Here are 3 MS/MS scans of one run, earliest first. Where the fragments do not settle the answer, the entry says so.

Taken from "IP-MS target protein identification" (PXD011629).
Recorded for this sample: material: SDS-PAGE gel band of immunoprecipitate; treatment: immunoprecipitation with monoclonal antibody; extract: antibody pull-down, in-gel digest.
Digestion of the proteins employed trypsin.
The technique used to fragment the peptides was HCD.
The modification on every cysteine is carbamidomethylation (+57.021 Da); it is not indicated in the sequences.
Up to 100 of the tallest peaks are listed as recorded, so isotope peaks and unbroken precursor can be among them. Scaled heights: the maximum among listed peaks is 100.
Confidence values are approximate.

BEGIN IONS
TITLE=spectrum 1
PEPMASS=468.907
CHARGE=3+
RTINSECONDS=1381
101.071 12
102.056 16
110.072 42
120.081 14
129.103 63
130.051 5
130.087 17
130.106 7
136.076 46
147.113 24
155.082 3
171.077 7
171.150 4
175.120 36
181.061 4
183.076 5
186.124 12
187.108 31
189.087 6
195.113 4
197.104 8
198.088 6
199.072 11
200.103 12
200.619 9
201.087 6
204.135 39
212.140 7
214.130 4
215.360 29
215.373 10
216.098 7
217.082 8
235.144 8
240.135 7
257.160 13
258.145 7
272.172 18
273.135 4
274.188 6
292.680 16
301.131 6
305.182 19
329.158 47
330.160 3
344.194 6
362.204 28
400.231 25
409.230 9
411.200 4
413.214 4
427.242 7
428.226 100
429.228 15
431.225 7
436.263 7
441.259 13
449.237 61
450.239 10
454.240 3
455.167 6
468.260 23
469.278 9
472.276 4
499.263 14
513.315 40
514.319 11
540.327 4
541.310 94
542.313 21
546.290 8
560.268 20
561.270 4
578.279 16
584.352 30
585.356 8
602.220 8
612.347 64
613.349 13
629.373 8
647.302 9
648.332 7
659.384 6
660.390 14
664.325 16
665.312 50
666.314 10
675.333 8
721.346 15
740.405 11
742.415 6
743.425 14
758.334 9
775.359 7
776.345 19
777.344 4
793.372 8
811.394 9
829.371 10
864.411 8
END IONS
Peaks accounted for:
101.071,immonium Q
129.103,y1-18
130.087,y1-17
130.106,y1-18 M+1
147.113,y1
186.124,y2-18
187.108,y2-17
189.087,int. SQ(deam)-28
197.104,b2-17
198.088,int. QS-18
199.072,int. SQ(deam)-18
200.103,int. AQ
204.135,y2
214.130,b2
216.098,int. QS
217.082,int. SQ(deam)
305.182,y3
329.158,b3
330.160,b3 M+1
344.194,y4-18
362.204,y4
400.231,a4
411.200,b4-17
428.226,b4
429.228,b4 M+1
431.225,y5-18
449.237,y5
450.239,y5 M+1
513.315,a5
514.319,a5 M+1
541.310,b5
542.313,b5 M+1
560.268,y6-18
561.270,y6-18 M+1
578.279,y6
584.352,a6
585.356,a6 M+1
612.347,b6
613.349,b6 M+1
647.302,y7-18
665.312,y7
666.314,y7 M+1
740.405,b7
775.359,y8-18
776.345,y8-17
777.344,y8-17 M+1
793.372,y8
864.411,y9
Proposed peptides:
  GRDVIAQSQ(deam)SGTGK [very high]
Share of listed intensity explained: 65%; Neutral mass: 1403.699 Da

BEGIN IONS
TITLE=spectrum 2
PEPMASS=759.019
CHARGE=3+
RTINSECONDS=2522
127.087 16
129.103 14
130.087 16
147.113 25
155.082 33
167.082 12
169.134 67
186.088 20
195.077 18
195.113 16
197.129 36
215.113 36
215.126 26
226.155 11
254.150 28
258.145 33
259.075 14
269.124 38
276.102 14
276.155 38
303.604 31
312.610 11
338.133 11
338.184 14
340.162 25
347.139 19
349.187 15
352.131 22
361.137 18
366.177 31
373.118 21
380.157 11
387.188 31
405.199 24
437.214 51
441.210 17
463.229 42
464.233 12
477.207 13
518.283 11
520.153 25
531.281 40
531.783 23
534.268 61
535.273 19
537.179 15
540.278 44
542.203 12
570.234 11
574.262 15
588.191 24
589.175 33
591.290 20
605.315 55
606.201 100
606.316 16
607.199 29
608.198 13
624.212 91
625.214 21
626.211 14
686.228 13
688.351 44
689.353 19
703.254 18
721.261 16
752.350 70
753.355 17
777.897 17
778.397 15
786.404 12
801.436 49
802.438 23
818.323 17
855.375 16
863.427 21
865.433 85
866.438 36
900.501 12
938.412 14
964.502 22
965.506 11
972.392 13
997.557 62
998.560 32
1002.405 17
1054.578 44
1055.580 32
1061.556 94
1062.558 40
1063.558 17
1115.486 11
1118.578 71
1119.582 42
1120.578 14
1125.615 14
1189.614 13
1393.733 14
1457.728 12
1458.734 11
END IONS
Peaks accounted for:
127.087,int. PG-28
129.103,y1-18
130.087,y1-17
147.113,y1
155.082,int. PG
169.134,int. PV-28
186.088,int. NA
195.113,int. PP
197.129,int. PV
254.150,int. GPV
258.145,y2-18
269.124,int. PGN
276.155,y2
340.162,int. PGNA
349.187,int. PPPG
366.177,int. PPGN
387.188,y3-18
405.199,y3
437.214,int. PPGNA
463.229,int. PPPGN
464.233,int. PPPGN M+1
518.283,y4
520.153,b4-17
531.281,y9(2+)
531.783,y9(2+) M+1
534.268,int. PPPGNA
535.273,int. PPPGNA M+1
537.179,b4
605.315,y5
606.201,b5-18
606.316,y5 M+1
607.199,b5-18 M+1
608.198,b5-18 M+2
624.212,b5
625.214,b5 M+1
688.351,y6-64
689.353,y6-64 M+1
703.254,b6-18
721.261,b6
752.350,y6
753.355,y6 M+1
777.897,y15(2+)
778.397,y15(2+) M+1
801.436,y7-64
802.438,y7-64 M+1
818.323,b7
865.433,y7
866.438,y7 M+1
900.501,y8-64
964.502,y8
965.506,y8 M+1
972.392,b9
997.557,y9-64
998.560,y9-64 M+1
1054.578,y10-64
1055.580,y10-64 M+1
1061.556,y9
1062.558,y9 M+1
1063.558,y9 M+2
1118.578,y10
1119.582,y10 M+1
1120.578,y10 M+2
1125.615,y11-64
1189.614,y11
1393.733,y14-64
1457.728,y14
1458.734,y14 M+1
Proposed peptides:
  QMNM(diox)SPPPGNAGPVIM(ox)SIEEK [low]
  QM(diox)NMSPPPGNAGPVIM(ox)SIEEK [very low]
The peaks do not settle the modification site.
Neutral mass: 2274.035 Da

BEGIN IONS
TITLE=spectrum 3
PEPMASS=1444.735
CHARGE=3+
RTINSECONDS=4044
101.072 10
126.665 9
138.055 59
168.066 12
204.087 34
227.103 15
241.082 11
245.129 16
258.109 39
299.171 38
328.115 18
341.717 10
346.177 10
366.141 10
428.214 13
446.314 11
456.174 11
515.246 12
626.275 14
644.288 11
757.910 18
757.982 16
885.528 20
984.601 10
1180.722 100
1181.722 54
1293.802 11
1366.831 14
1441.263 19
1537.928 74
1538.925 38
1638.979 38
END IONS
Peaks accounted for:
101.072,immonium Q
227.103,int. EP
245.129,int. FP
258.109,int. QE
299.171,b3
328.115,int. PDD
346.177,int. TPF
428.214,b4
515.246,b5
626.275,b6-18
644.288,b6
885.528,y8
984.601,y9
1180.722,y11
1181.722,y11 M+1
1293.802,y12
1537.928,y14
1538.925,y14 M+1
1638.979,y15
Proposed peptides:
  GIQESEPEVTSFFPEPDDVESLM(ox)ITPFLPVVAFGRPLPK isolated at M+1 [high]
Share of listed intensity explained: 70%; Source protein: Male-specific lethal 1 homolog (MSL1, Q68DK7); Neutral mass: 4331.183 Da (M+1 peak)